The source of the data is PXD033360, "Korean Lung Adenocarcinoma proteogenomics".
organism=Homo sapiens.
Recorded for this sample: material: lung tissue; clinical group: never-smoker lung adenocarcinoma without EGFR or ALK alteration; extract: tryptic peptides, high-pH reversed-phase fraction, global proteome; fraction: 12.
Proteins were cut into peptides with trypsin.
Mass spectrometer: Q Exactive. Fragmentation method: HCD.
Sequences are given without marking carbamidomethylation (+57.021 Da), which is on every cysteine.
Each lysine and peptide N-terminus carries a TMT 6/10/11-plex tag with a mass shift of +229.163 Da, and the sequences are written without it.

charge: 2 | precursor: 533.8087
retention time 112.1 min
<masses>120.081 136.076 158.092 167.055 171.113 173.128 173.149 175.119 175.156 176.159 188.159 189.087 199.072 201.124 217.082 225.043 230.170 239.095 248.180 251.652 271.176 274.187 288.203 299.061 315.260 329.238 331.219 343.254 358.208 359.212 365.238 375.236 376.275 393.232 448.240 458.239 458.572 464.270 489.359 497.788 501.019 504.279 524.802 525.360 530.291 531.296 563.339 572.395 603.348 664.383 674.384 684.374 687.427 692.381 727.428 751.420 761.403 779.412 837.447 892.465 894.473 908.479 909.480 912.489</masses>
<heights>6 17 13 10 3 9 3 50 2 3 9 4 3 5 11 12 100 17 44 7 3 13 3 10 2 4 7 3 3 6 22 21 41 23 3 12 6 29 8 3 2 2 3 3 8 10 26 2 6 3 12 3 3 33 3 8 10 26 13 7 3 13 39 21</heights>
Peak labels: y1 (175.12), y2 (288.20), y3 (375.24), y4 (504.28), y5 (603.35), y6 (674.38), b1 (393.23), b2 (464.27), b3 (563.34), b4 (692.38), b5 (779.41), y1-17 (158.09), y2-17 (271.18), y3-17 (358.21), b5-18 (761.40), a1 (365.24), a4 (664.38), a5 (751.42), p-18(2+) (524.80), imm Y (136.08), whole tag (230.17)
Interpretation: YAVESIR
Conf.: 0.99
Molecular formula: C45[13C]4H80N11[15N]O14
Calculated monoisotopic mass: 1065.6021 Da
Error: +0.7 ppm
Matched intensity: 51%
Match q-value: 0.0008
Protein: Ribosome-releasing factor 2, mitochondrial (GFM2, Q969S9)
Species: Homo sapiens
Order not fixed by the main ion series: none